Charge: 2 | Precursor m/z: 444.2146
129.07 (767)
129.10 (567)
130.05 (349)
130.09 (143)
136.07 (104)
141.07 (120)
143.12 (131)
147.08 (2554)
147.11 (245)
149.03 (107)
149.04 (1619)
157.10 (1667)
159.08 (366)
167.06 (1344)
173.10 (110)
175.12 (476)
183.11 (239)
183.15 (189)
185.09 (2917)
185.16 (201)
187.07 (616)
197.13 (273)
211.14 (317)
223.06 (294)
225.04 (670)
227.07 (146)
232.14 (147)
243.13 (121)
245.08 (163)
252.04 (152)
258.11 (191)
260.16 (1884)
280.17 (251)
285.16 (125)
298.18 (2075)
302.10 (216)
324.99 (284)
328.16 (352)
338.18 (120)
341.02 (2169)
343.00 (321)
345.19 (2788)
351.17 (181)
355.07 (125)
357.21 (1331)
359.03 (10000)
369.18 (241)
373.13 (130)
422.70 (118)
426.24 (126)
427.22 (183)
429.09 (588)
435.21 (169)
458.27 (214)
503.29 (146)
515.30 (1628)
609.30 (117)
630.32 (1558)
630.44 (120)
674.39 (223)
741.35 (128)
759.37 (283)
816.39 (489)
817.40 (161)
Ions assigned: 175.12 [y1] | 232.14 [y2] | 345.19 [y3] | 458.27 [y4] | 515.30 [y5] | 630.32 [y6] | 759.37 [y7] | 816.39 [y8] | 129.07 [b2] | 258.11 [b3] | 373.13 [b4] | 328.16 [y3-NH3] | 741.35 [y7-H2O] | 435.21 [precursor-H2O++] | 302.10 [internal GED]
Match: AGEDGIP(+15.99)GR 0.90
Formula: C35H58N12O15
Mass error: +0.2 ppm
Neutral mass: 886.415 Da

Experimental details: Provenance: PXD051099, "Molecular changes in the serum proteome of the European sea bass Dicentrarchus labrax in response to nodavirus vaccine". The biological source of the sample is Dicentrarchus labrax. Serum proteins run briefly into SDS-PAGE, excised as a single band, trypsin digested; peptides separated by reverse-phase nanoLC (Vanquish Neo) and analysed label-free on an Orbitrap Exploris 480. Experimental condition: material: blood serum. Proteins were subjected to digestion with trypsin. MS used: Orbitrap Exploris 480.